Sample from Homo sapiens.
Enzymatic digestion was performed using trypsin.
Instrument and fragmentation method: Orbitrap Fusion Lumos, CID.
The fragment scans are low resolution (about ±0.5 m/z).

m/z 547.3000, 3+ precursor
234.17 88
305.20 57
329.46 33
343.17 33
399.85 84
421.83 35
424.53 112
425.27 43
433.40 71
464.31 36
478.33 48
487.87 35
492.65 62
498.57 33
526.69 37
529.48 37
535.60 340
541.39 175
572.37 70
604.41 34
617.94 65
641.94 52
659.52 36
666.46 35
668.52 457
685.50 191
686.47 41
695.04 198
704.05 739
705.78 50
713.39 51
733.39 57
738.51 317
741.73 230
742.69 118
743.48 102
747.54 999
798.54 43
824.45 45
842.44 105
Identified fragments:
y2 +SQ 234.17
y3 +A 305.20
y7 713.39
y8 +E 842.44
y8^2 421.83
y9^2 +I 478.33
b3 +(tmt)-VQD 572.37
b4 +L 685.50
b5 +I 798.54
b5^2 399.85
b6^2 +E 464.31
b9^2 +GHL 617.94
b10^2 +T 668.52
b11^2 +A 704.05
b12^2 +S 747.54
y8-H2O 824.45
b11-H2O^2 695.04
b12-H2O^2 738.51
prec-H2O^3 541.39
b4 isotope 686.47
Likeliest peptide: (tmt)-VQDLIEGHLTASQ (0.99)
Mass error: +0.1 ppm
Matched intensity: 71%
Cleavages seen: 8 of 12
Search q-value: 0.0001
Protein match: Gem-associated protein 6 (GEMIN6, Q8WXD5)
Observed mass: 1638.878 Da
Order not fixed by the main ion series: V1-D3, G7-L9